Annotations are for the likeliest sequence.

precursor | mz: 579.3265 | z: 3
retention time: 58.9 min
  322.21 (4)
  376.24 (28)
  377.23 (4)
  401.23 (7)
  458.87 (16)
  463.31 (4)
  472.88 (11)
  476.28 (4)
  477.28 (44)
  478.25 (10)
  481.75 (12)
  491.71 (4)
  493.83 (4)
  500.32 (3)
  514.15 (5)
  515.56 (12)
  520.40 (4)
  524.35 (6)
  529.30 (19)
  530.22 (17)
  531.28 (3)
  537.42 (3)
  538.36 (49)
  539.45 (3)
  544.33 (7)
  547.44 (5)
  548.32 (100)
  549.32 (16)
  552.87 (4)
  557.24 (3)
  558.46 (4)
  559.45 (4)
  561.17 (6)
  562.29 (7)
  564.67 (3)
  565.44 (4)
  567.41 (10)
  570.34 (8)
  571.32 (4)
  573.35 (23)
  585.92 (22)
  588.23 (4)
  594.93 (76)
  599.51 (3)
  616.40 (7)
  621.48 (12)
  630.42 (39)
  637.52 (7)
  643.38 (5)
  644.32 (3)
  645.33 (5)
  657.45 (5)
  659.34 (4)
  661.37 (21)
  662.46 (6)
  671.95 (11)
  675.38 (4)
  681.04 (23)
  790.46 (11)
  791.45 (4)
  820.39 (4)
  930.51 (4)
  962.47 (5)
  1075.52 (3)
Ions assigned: [(376.24, "y1 +K(+229.16)"), (477.28, "y2 +T"), (548.32, "y3 +A"), (661.37, "y4 +I"), (675.38, "b4"), (790.46, "b5 +D"), (962.47, "b7 +GD"), (481.75, "b7(2+)"), (1075.52, "b8 +L"), (538.36, "b8(2+)"), (594.93, "b9(2+) +I"), (630.42, "b10(2+) +A"), (681.04, "b11(2+) +T"), (643.38, "y4-18"), (472.88, "b7-18(2+)"), (529.30, "b8-18(2+)"), (585.92, "b9-18(2+)"), (621.48, "b10-18(2+)"), (671.95, "b11-18(2+)"), (573.35, "precursor-18(3+)"), (377.23, "y1 iso1"), (478.25, "y2 iso1"), (549.32, "y3 iso1"), (662.46, "y4 iso1"), (791.45, "b5 iso1")]
Matches:
  MADK(+229.16)DGDLIATK(+229.16): firm
PTMs: a TMT 6/10/11-plex tag on K4 and a TMT 6/10/11-plex tag on K12 | Error: -0.9 ppm | Matched intensity: 72% | Bonds covered: 7 of 11 | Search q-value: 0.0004 | From protein: Calumenin (CALU, O43852) | Order not fixed by the main ion series: M1-K4, G6-D7

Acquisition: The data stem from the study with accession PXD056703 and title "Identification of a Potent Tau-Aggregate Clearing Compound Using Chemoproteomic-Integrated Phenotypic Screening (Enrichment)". The sample derives from Homo sapiens. Sample conditions: strain: SH-SY5Y; material: cell lysate; extract: streptavidin enrichment of probe-labelled proteins. Digested with trypsin. Acquisition details: instrument Orbitrap Fusion Lumos, fragmentation CID. Fragment tolerance: 0.5 m/z.